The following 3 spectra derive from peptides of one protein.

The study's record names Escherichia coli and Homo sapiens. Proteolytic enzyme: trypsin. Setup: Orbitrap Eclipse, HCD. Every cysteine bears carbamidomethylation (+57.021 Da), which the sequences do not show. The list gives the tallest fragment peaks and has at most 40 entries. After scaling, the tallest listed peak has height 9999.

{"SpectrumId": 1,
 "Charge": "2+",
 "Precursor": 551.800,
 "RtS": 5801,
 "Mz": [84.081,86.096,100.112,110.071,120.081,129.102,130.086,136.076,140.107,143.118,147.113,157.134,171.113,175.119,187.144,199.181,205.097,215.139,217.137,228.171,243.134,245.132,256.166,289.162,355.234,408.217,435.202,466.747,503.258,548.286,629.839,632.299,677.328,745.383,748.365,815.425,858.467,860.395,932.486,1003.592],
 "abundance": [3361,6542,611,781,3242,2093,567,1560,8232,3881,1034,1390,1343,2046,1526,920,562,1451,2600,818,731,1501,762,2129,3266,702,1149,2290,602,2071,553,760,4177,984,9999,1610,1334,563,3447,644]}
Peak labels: 175.119 = y1, 435.202 = y3, 548.286 = y4, 677.328 = y5, 748.365 = y6, 932.486 = y7, 466.747 = y7^2, 171.113 = b2, 355.234 = b3, 143.118 = a2, 215.139 = int(EL-CO), 217.137 = int(LM-CO), 228.171 = int(K[Propionyl]A-CO), 243.134 = int(EL), 245.132 = int(LM), 256.166 = int(K[Propionyl]A), 86.096 = imm. L/I
Possible identities:
- GLK[Propionyl]AELMER [90%]

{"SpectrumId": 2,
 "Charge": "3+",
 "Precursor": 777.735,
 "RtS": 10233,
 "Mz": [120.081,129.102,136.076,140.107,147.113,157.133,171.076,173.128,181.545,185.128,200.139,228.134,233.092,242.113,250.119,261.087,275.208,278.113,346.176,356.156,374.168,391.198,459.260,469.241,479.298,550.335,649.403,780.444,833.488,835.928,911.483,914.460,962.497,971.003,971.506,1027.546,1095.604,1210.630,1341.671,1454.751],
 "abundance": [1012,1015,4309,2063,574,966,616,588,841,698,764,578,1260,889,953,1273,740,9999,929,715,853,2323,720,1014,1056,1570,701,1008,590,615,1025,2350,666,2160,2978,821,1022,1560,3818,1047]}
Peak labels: 147.113 = y1, 275.208 = y2, 479.298 = y4, 550.335 = y5, 649.403 = y6, 780.444 = y7, 911.483 = y8, 1095.604 = y9, 1210.630 = y10, 1341.671 = y11, 1454.751 = y12, 914.460 = y16^2, 971.003 = y17^2, 1027.546 = y18^2, 278.113 = b2, 391.198 = b3, 129.102 = y1-H2O, 962.497 = y17-NH3^2, 261.087 = b2-NH3, 374.168 = b3-NH3, 250.119 = a2, 200.139 = int(NI-CO), 228.134 = int(NI), 346.176 = int(TIM), 120.081 = imm. F, 136.076 = imm. Y, 971.506 = y17^2 13C
Possible identities:
- YNILGTNTIMDK[Propionyl]MMVAGFKK [90%]

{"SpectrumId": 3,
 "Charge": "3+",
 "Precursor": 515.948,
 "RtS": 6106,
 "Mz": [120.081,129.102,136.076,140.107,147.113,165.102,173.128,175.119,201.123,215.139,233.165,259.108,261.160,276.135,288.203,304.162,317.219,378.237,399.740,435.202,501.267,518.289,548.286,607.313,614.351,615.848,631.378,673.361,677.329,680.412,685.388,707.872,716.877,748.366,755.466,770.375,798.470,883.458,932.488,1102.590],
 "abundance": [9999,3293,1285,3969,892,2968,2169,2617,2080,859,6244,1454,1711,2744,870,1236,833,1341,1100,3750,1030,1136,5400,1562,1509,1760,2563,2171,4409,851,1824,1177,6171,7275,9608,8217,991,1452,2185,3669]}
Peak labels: 175.119 = y1, 304.162 = y2, 435.202 = y3, 548.286 = y4, 677.329 = y5, 748.366 = y6, 932.488 = y7, 1102.590 = y9, 615.848 = y10^2, 673.361 = y11^2, 716.877 = y12^2, 201.123 = b2, 501.267 = b5, 614.351 = b6, 798.470 = b7, 399.740 = b7^2, 707.872 = y12-H2O^2, 173.128 = a2
Possible identities:
- LSDKGLK[Propionyl]AELMER [90%]

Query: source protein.
Heterogeneous nuclear ribonucleoprotein U (HNRNPU, Q00839, Homo sapiens).

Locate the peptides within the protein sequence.
LSDKGLKAELMER (25-37), GLKAELMER (29-37), YNILGTNTIMDKMMVAGFKK (525-544).

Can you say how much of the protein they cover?
In residues: 33 of 825, or 4%.